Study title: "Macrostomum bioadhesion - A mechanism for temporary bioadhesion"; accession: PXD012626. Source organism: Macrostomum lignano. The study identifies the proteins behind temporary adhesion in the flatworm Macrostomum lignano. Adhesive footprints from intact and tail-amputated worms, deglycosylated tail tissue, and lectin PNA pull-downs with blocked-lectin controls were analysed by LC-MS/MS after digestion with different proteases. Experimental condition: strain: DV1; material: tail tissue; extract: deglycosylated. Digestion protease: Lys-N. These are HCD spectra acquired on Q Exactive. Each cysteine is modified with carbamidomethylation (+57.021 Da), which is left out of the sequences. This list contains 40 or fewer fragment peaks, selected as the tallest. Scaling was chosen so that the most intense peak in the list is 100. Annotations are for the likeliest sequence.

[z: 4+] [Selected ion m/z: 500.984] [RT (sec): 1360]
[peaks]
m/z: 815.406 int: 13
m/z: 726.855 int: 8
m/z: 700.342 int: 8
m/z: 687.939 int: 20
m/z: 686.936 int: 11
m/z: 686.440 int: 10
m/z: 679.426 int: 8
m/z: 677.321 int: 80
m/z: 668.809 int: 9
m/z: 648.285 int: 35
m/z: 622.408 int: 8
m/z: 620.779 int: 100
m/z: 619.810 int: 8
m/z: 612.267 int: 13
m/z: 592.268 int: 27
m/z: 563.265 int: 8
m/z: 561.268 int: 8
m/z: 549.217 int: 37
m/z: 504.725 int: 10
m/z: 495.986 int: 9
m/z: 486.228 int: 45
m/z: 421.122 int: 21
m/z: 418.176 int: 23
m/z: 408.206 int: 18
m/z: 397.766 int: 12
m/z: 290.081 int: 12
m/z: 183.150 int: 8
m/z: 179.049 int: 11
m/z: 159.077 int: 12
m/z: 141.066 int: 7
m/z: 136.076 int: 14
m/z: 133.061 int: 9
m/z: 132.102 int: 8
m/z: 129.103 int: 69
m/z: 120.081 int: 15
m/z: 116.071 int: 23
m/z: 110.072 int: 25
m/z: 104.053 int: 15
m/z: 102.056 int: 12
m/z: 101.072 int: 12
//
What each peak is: 486.228: y(7) 2+, 592.268: y(9) 2+ +PD, 620.779: y(10) 2+ +G, 677.321: y(11) 2+ +L, 726.855: y(12) 2+ +V, 418.176: b(3) +KCE, 549.217: b(4) +M, 648.285: b(5) +V, 612.267: y(10)-NH3 2+, 668.809: y(11)-NH3 2+, 290.081: int CE, 421.122: int CEM, 102.056: Imm-E, 104.053: Imm-M, 110.072: Imm-H
First choice: KCEMVLGPDCRRHEVD
Probability correct: 90%
PTMs: only the fixed ones; Formula: C80H133N27O27S3; Matched intensity: 58%; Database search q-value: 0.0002; Protein match: Uncharacterized protein (BOX15_Mlig017599g1, A0A267EEH9); Organism: Macrostomum lignano; Order not fixed by the main ion series: K1-E3, P8-D9, C10-D16